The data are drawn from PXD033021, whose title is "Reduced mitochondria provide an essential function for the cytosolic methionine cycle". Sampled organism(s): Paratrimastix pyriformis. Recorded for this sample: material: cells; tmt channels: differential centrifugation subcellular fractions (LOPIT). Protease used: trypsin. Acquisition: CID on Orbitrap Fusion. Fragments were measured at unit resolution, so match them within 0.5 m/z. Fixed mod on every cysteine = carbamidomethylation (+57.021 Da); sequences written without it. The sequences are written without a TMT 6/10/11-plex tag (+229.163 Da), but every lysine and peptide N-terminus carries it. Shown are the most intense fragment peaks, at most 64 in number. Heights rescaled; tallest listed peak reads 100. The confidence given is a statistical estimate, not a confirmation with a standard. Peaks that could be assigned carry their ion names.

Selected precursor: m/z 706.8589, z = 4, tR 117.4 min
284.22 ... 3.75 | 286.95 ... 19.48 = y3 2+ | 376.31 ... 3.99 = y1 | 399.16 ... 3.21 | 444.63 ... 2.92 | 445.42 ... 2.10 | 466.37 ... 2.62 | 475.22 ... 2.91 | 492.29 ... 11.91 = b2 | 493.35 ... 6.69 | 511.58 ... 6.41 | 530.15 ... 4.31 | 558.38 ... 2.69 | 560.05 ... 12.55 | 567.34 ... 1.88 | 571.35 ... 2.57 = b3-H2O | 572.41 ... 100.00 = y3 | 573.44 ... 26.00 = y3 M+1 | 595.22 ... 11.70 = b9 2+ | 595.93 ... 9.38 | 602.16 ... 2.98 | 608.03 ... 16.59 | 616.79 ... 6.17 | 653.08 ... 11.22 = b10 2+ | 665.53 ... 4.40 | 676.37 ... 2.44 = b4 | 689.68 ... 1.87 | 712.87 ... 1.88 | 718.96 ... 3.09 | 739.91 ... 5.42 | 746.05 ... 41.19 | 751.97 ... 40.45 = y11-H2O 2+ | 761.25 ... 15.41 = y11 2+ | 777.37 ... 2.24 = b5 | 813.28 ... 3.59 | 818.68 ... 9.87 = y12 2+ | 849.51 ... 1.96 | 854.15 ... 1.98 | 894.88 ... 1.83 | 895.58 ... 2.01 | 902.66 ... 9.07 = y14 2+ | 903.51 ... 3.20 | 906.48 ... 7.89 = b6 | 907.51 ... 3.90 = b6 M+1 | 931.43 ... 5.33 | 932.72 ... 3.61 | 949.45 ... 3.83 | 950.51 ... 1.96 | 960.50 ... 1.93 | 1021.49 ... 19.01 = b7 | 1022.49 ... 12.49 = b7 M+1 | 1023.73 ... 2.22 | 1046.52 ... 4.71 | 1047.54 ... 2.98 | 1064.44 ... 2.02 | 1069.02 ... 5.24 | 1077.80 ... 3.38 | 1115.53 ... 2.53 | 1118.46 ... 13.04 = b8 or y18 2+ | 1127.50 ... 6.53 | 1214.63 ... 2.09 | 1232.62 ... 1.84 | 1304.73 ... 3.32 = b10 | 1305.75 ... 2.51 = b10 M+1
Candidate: YVPSTEDPADPQCVYDSVPVK
Conf.: 99%
Next best: nothing close
Modifications: only the fixed ones | Formula: C120[13C]8H196N26[15N]2O41S | Mass error: +0.8 ppm | Explained intensity: 61% | Backbone bonds with an ion: 9 of 20 | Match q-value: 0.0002 | From protein: Membrane-associated protein (PAPYR_1043, A0ABQ8UVC9)